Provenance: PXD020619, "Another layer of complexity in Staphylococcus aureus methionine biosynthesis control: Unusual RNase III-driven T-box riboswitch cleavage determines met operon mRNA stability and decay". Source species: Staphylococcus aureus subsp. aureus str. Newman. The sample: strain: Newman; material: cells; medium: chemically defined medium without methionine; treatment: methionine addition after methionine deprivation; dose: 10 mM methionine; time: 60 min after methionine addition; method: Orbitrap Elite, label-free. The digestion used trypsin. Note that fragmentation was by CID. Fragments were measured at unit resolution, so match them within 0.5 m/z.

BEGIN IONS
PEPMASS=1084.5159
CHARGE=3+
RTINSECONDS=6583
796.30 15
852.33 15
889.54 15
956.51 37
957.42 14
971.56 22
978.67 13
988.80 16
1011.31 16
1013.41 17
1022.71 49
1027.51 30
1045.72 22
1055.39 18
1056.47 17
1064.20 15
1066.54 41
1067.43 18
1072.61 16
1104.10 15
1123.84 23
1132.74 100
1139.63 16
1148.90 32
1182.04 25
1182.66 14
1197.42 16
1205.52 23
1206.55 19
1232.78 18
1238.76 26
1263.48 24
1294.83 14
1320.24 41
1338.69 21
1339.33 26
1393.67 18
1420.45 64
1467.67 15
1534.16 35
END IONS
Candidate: [Carbamidomethyl]-GANIYAEIVGYGTTGDAYHITAPAPEGEGGSR (confidence 30%)
Observed mass: 3250.526 Da
Fragment matches: 889.54 -> b8 | 956.51 -> y10 | 957.42 -> y10 isotope | 971.56 -> b9-NH3 | 1022.71 -> y21^2+ | 1027.51 -> y11 | 1045.72 -> b10 | 1104.10 -> y22^2+ or b21-H2O^2+ | 1132.74 -> y23^2+ | 1139.63 -> b22-H2O^2+ | 1148.90 -> b22^2+ | 1182.04 -> y24^2+ | 1197.42 -> b23^2+ | 1232.78 -> b24^2+ | 1238.76 -> y25^2+ | 1338.69 -> y27^2+ or a13 | 1420.45 -> y28^2+ | 1534.16 -> y30^2+